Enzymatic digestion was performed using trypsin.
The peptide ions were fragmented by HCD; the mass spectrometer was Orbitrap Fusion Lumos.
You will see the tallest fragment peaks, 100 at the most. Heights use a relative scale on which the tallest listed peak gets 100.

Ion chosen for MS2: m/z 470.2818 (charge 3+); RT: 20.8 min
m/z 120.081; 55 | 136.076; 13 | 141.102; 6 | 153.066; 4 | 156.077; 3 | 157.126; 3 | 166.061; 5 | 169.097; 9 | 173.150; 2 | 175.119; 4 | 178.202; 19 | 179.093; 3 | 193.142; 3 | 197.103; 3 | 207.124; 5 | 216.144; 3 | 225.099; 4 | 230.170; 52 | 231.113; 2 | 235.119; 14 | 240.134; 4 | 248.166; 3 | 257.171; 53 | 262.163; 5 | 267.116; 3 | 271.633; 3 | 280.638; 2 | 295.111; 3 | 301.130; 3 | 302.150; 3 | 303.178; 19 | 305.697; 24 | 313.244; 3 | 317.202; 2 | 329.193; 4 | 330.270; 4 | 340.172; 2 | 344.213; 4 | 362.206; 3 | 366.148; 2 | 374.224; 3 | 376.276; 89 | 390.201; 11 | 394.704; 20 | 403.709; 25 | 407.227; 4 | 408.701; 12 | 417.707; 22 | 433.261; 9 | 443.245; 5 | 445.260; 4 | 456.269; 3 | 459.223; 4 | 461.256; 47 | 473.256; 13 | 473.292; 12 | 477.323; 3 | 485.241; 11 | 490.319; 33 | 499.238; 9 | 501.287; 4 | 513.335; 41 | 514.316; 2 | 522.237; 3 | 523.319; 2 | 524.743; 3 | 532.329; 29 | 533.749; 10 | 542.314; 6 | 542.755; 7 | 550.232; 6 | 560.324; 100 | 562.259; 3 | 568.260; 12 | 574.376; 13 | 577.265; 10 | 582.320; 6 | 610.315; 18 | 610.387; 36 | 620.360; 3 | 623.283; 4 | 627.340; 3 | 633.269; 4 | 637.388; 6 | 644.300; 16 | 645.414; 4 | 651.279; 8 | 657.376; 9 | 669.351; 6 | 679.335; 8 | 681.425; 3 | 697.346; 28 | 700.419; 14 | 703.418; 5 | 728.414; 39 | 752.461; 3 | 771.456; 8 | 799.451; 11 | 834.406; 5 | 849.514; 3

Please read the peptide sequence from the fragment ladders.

The 3+ precursor at m/z 470.2818 corresponds to a neutral mass of 1407.824 Da.

Stepping through the y ions from the C-terminus, beginning from water plus a proton (19.018):
y1 376.276: +357.258 = K(+229.16)
y2 513.335: +137.059 = H
y3 610.387: +97.052 = P
y4 681.425: +71.038 = A
y5 752.461: +71.036 = A
y6 849.514: +97.053 = P
From the last y ion to the whole peptide (MH+): 559.32 = an unresolved gap

b series from the N-terminal end, starting value H+ (1.007):
b1 317.202: +316.195 = S with the terminal +229.16
b2 374.224: +57.022 = G
b3 461.256: +87.032 = S
b4 560.324: +99.068 = V
b5 657.376: +97.052 = P
b6 728.414: +71.038 = A
b7 799.451: +71.037 = A
Final b -> MH+ less water: 591.37 = an unresolved gap

Peptide: [TMT6plex]-SGSVPAAPHK[TMT6plex] | calculated mass: 1407.824 Da.

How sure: almost certain, 99%
Peak identities: 141.102 int. PA-CO | 169.097 int. PA | 207.124 int. PH-CO | 230.170 whole tag | 235.119 int. PH | 240.134 int. PAA | 257.171 y(2)++ | 305.697 y(3)++ | 317.202 b(1) | 374.224 b(2) | 376.276 y(1) | 433.261 a(3) | 443.245 b(3)-H2O | 461.256 b(3) | 513.335 y(2) | 532.329 a(4) | 542.314 b(4)-H2O | 560.324 b(4) | 610.387 y(3) | 657.376 b(5) | 681.425 y(4) | 700.419 a(6) | 728.414 b(6) | 752.461 y(5) | 771.456 a(7) | 799.451 b(7) | 849.514 y(6)